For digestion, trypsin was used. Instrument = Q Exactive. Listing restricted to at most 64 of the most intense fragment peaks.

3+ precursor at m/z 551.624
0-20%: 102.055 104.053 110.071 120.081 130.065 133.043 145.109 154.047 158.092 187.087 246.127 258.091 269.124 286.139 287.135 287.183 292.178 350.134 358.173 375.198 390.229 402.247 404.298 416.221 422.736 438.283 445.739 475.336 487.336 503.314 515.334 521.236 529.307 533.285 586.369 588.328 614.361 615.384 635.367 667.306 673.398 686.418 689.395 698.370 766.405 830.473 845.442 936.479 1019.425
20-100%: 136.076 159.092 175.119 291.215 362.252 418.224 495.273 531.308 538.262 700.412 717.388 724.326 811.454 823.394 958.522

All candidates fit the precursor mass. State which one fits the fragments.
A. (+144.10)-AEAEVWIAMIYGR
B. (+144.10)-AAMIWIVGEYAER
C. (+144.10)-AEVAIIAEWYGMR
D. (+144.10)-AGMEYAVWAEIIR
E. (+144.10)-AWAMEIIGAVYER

(+144.10)-AAMIWIVGEYAER, listed as B. Matches among the b and y ions: 2 for A, 12 for B, 1 for C, 1 for D and 1 for E.

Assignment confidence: confident, 99%
Peaks accounted for: 102.055 (E immonium), 104.053 (M immonium), 136.076 (Y immonium), 145.109 (cleaved tag), 158.092 (y1-NH3), 159.092 (W immonium), 175.119 (y1), 286.139 (VGE internal), 287.135 (y2-NH3), 287.183 (b2), 350.134 (GEY internal), 358.173 (y3-NH3), 375.198 (y3), 390.229 (a3), 418.224 (b3), 503.314 (a4), 521.236 (y4-NH3), 531.308 (b4), 538.262 (y4), 667.306 (y5), 689.395 (a5), 717.388 (b5), 724.326 (y6), 823.394 (y7), 830.473 (b6), 936.479 (y8)